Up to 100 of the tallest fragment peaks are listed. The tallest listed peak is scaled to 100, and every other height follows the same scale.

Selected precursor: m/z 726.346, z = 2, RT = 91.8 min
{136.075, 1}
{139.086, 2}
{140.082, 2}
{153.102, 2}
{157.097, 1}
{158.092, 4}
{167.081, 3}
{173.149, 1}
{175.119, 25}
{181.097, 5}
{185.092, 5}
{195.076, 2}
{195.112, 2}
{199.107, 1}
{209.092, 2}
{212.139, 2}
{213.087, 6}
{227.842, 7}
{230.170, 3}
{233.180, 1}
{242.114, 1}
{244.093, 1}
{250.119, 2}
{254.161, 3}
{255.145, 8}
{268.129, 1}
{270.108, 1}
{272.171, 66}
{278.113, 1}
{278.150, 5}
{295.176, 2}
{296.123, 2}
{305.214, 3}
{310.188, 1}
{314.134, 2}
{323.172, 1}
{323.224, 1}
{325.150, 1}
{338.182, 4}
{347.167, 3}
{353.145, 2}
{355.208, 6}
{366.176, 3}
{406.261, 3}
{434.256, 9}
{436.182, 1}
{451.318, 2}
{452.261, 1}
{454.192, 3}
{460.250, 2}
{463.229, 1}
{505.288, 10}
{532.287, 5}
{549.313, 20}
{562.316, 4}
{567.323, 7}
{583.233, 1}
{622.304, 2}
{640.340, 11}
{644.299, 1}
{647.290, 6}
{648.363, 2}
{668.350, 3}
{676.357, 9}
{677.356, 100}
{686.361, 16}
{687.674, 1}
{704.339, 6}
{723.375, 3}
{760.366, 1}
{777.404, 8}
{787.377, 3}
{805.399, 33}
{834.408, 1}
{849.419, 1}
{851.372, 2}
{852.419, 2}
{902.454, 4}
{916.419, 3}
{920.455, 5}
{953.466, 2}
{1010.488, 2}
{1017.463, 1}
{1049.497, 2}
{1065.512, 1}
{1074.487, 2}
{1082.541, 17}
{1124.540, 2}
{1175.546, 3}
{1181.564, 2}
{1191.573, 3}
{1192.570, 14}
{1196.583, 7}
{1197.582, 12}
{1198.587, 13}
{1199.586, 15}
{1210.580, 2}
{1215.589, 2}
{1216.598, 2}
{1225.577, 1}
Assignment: (+304.21)-EAGNEPPT(+79.97)PR (almost certain, 99%)
PTMs: a TMTpro tag on the N-terminus and phosphorylation on T8; Chemical formula: C52[13C]7H96N15[15N]2O23P; Theoretical neutral mass: 1450.6778 Da; Bonds covered: 8 of 9; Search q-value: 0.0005; Taxon: Homo sapiens; Precursor neutral mass: 1450.677 Da; Residues the ladder does not order: P7-T8
Peaks accounted for: 158.092 is y1-17 | 175.119 is y1 | 195.112 is int PP | 244.093 is int NE | 254.161 is y2-18 | 255.145 is y2-17 | 272.171 is y2 | 305.214 is whole tag | 355.208 is y3-98 | 406.261 is a1 | 434.256 is b1 | 452.261 is y4-98 | 505.288 is b2 | 549.313 is y5-98 | 562.316 is b3 | 647.290 is y5 | 648.363 is a4 | 676.357 is b4 | 677.356 is parent-98^2 | 777.404 is a5 | 805.399 is b5 | 849.419 is y8-98 | 902.454 is b6 | 920.455 is y9-98 | 1082.541 is b8-98

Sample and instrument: The sample is from Homo sapiens. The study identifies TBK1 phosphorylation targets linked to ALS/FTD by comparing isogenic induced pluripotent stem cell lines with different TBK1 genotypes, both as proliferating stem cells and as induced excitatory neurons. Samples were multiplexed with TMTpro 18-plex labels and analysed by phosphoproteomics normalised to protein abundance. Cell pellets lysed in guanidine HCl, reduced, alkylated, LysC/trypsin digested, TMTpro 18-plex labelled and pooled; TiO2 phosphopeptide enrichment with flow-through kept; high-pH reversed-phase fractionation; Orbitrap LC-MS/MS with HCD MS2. Recorded for this sample: method: TMTpro 18-plex, Orbitrap HCD MS2. Protease for the digest: trypsin. Precursors were fragmented using HCD.